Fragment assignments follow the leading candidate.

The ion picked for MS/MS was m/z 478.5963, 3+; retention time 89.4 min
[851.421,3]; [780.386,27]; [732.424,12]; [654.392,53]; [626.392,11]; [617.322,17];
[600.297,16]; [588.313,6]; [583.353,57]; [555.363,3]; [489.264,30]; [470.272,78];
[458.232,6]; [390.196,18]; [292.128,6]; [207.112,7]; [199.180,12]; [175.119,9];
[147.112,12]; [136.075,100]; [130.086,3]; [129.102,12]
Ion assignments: y1+ +K 147.112; y3+ +NE 390.196; y4+ +V 489.264; y5+ +Q 617.322; y6+ +Y 780.386; y7+ +A 851.421; b4+ 470.272; b5+ +I 583.353; b6+ +A 654.392; y1-H2O+ 129.102; y1-NH3+ 130.086; y5-NH3+ 600.297; a6+ 626.392; int. YQ 292.128; Imm-Y 136.075
Potential peptides:
* RLAEIAYQVNEK | almost certain
Modifications: none
Monoisotopic mass: 1432.7674 Da
Precursor mass error: -0.2 ppm
Bond coverage: 7 of 11
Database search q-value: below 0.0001
Protein: ATP-dependent protease ATPase subunit HslU (hslU, Q88D27)
Protein's organism: Pseudomonas putida

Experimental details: The material is from Pseudomonas putida KT2440. Protein digestion was performed with trypsin. The spectra were recorded on LTQ Orbitrap XL.